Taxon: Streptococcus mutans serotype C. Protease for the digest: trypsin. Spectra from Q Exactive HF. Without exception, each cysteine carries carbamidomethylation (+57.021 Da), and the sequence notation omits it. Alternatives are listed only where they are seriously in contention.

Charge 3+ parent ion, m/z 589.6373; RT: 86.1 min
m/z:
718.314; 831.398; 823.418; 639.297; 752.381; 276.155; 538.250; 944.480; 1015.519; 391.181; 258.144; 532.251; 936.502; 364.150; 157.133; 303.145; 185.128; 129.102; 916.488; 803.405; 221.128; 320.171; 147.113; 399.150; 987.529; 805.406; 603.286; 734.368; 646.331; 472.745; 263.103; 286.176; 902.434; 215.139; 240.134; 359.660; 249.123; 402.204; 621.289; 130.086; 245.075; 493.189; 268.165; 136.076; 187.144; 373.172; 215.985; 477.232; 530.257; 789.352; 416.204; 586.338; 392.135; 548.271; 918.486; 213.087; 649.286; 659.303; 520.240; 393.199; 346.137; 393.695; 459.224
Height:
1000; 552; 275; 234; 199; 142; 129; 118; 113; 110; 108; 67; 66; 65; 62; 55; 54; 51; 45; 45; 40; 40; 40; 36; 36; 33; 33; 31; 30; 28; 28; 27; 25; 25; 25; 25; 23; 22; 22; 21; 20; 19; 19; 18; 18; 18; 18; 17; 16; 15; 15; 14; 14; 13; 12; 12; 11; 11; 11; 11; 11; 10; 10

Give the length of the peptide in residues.
Length: 15 residues.

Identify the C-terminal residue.
The residue is lysine (K).

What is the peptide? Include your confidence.
YRPDADILALTFDEK
Posterior probability: 99%

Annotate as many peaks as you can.
b(6) at 718.314, b(7) at 831.398, y(7) at 823.418, y(5) at 639.297, y(6) at 752.381, y(2) at 276.155, y(4) at 538.250, b(8) at 944.480, b(9) at 1015.519, y(3) at 391.181, y(2)-18 at 258.144, b(4) at 532.251, y(8) at 936.502, int TFD at 364.150, int LA-28 at 157.133, b(2)-17 at 303.145, int LA at 185.128, y(1)-18 at 129.102, a(8) at 916.488, a(7) at 803.405, int TF-28 at 221.128, b(2) at 320.171, y(1) at 147.113, int PDAD at 399.150, a(9) at 987.529, y(7)-18 at 805.406, b(5) at 603.286, y(6)-18 at 734.368, b(8)^2 at 472.745, int FD at 263.103, int ALT at 286.176, int LT at 215.139, b(6)^2 at 359.660, int TF at 249.123, y(5)-18 at 621.289, y(1)-17 at 130.086, int DE at 245.075, int TFDE at 493.189, int ALT-18 at 268.165, imm(Y) at 136.076, int LT-28 at 187.144, y(3)-18 at 373.172, int LTFD at 477.232, b(7)^2 at 416.204, y(8)-18 at 918.486, int PD at 213.087, y(4)-18 at 520.240, int TFD-18 at 346.137

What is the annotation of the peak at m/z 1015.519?
The peak at m/z 1015.519 belongs to b(9), i.e. the first 9 residues (YRPDADILA), charge 1+.

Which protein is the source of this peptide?
Pyruvate kinase (pyk, A0AAX1K3G1), residues 419 to 433.

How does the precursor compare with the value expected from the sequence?
The computed m/z is 589.6368; the error is therefore +0.8 ppm.

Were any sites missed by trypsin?
There are none.